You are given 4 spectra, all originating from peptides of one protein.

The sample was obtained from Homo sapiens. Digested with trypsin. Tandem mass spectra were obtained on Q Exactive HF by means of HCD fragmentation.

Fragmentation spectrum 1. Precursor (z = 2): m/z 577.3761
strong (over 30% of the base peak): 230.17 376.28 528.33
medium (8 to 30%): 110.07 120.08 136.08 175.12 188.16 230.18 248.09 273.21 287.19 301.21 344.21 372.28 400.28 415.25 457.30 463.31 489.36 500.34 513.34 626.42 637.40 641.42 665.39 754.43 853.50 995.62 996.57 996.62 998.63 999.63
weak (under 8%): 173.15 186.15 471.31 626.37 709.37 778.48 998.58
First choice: (+229.16)-GLAGHLK(+229.16)
Confidence: confident
Close rivals: none in contention
Identified fragments:
ion	m/z
imm. H	110.07
tag ion	230.17
b1	287.19
a2	372.28
y1	376.28
b2	400.28
b3	471.31
y2	489.36
a4	500.34
b4	528.33
y3	626.42
a5	637.40
b5	665.39
b6	778.48
Probable second peptide in the scan: (+229.16)-AVGAYSK(+229.16) (2+, m/z 577.35): b3 457.30, y2 463.31, y3 626.37, y5 754.43, y6 853.50

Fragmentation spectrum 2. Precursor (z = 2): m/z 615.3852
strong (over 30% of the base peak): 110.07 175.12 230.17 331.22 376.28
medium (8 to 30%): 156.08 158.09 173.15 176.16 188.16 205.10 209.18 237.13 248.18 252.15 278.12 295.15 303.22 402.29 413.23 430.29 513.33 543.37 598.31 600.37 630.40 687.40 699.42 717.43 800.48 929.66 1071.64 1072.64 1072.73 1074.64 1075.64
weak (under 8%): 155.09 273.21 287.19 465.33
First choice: (+229.16)-TVLSSHK(+229.16)
Confidence: confident
Close rivals: none in contention
Identified fragments:
ion	m/z
imm. H	110.07
tag ion	230.17
a1	303.22
b1	331.22
y1	376.28
a2	402.29
b2	430.29
y2	513.33
b3	543.37
y3	600.37
b4	630.40
y4	687.40
b5-H2O	699.42
b5	717.43
y5	800.48

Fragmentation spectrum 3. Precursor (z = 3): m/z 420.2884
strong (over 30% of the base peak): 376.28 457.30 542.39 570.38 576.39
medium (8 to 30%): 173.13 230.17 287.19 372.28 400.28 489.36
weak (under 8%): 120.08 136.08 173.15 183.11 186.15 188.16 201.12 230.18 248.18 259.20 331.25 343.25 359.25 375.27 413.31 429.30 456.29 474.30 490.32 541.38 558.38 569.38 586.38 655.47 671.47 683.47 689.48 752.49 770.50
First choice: (+229.16)-GLGILSLK(+229.16)
Confidence: confident
Close rivals: none in contention
Identified fragments:
ion	m/z
internal LS-CO	173.13
internal LS-H2O	183.11
internal LS	201.12
tag ion	230.17
a1	259.20
b1	287.19
y1-NH3	359.25
a2	372.28
y1	376.28
b2	400.28
a3	429.30
b3	457.30
y2	489.36
a4	542.39
y3-H2O	558.38
b4	570.38
y3	576.39
a5	655.47
y4-H2O	671.47
b5	683.47
y4	689.48
b6-H2O	752.49
b6	770.50

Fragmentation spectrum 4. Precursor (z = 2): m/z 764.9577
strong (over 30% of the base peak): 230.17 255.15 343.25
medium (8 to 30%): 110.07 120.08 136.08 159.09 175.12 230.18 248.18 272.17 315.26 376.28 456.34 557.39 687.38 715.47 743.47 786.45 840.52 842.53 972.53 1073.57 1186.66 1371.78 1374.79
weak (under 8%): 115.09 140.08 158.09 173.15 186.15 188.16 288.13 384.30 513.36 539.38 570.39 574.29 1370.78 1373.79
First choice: (+229.16)-LLTWVIGTGSPR
Confidence: confident
Close rivals: none in contention
Identified fragments:
ion	m/z
y1-NH3	158.09
imm. W	159.09
y1	175.12
tag ion	230.17
y2-NH3	255.15
y2	272.17
internal TW	288.13
a1	315.26
b1	343.25
b2	456.34
b3-H2O	539.38
b3	557.39
y6	574.29
y7	687.38
a4	715.47
b4	743.47
y8	786.45
b5	842.53
y9	972.53
y10	1073.57
y11	1186.66

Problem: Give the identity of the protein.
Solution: Stalled ribosome sensor GCN1 (GCN1, Q92616).